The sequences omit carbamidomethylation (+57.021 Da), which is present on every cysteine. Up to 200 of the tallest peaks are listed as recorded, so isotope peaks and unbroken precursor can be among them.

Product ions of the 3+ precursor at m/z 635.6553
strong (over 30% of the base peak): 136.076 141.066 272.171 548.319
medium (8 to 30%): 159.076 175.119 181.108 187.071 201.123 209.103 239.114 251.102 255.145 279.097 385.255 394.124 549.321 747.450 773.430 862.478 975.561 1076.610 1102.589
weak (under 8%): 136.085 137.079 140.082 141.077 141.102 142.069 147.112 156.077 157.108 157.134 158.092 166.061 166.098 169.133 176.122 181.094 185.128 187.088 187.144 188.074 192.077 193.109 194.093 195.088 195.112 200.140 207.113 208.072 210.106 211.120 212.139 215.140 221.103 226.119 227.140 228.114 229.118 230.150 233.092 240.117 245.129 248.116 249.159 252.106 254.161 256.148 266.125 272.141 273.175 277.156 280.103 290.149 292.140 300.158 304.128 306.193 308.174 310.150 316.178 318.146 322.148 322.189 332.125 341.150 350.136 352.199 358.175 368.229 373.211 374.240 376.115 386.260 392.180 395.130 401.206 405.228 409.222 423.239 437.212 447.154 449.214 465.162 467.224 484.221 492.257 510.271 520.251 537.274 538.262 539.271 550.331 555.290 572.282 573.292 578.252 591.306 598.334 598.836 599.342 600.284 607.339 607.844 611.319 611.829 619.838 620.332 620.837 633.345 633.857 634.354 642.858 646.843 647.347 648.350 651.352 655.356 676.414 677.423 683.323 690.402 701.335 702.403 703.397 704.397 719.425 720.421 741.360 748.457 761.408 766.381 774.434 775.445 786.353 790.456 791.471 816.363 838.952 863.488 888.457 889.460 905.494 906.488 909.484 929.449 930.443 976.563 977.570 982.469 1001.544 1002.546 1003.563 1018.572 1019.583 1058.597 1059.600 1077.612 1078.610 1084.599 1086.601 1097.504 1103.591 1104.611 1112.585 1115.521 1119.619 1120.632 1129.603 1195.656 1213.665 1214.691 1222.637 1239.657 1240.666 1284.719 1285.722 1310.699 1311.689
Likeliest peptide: ADYDIAHTLDAK[+43.0058]YLPR
ID confidence: strong
Runners-up: -
Chemical formula: C85H129N23O27; Calculated monoisotopic mass: 1903.9428 Da; Precursor mass error: +0.7 ppm; Cleavages seen: 13 of 15; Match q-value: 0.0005; Measured neutral mass: 1903.944 Da; Residues the ladder does not order: A1-D2, A6-H7
Fragment annotation: 136.076 -> immonium Y, 548.319 -> y_4, 272.171 -> y_2, 209.103 -> int. AH, 255.145 -> y_2-17, 159.076 -> a_2, 251.102 -> int. DY-28, 175.119 -> y_1, 187.071 -> b_2, 279.097 -> int. DY, 385.255 -> y_3, 239.114 -> int. HT, 1102.589 -> y_9-17, 201.123 -> int. DI-28, 773.430 -> y_6-17, 549.321 -> y_4 M+1, 394.124 -> int. DYD, 181.108 -> int. AH-28, 137.079 -> immonium Y M+1, 888.457 -> y_7-17, 1103.591 -> y_9-17 M+1, 310.150 -> int. AHT, 229.118 -> int. DI, 790.456 -> y_6, 1001.544 -> y_8-17, 158.092 -> y_1-17, 322.189 -> int. IAH, 467.224 -> int. HTLD, 273.175 -> y_2 M+1, 392.180 -> int. YDI, 1239.657 -> y_10-17, 465.162 -> b_4, 702.403 -> y_5-17, 249.159 -> int. YL-28, 1119.619 -> y_9, 368.229 -> y_3-17, 1002.546 -> y_8-17 M+1, 889.460 -> y_7-17 M+1, 620.332 -> y_10-17^2+, 437.212 -> int. DIAH, 292.140 -> int. AHT-18, 187.144 -> int. TL-28, 210.106 -> int. AH M+1, 774.434 -> y_6-17 M+1, 1018.572 -> y_8, 719.425 -> y_5, 905.494 -> y_7, 280.103 -> int. DY M+1, 221.103 -> int. HT-18, 786.353 -> b_7, 386.260 -> y_3 M+1, 215.140 -> int. TL, 423.239 -> int. IAHT, 1115.521 -> b_10, 252.106 -> int. DY-28 M+1, 1310.699 -> y_11-17, 300.158 -> int. DIA, 395.130 -> int. DYD M+1, 1240.666 -> y_10-17 M+1, 256.148 -> y_2-17 M+1, 447.154 -> b_4-18, 188.074 -> b_2 M+1, 350.136 -> b_3, 578.252 -> b_5, 1120.632 -> y_9 M+1, 211.120 -> int. HT-28, 277.156 -> int. YL, 176.122 -> y_1 M+1, 254.161 -> y_2-18, 620.837 -> y_10-17^2+ M+1, 358.175 -> int. DAK[+43.0058], 352.199 -> int. HTL, 240.117 -> int. HT M+1, 1097.504 -> b_10-18, 157.108 -> y_1-18, 619.838 -> y_10-18^2+, 1019.583 -> y_8 M+1, 982.469 -> b_9-18, 401.206 -> int. TLDA, 157.134 -> int. IA-28, 185.128 -> int. IA, 332.125 -> b_3-18, 655.356 -> y_11-18^2+

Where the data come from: Proteins were digested with trypsin. Precursors were fragmented using HCD.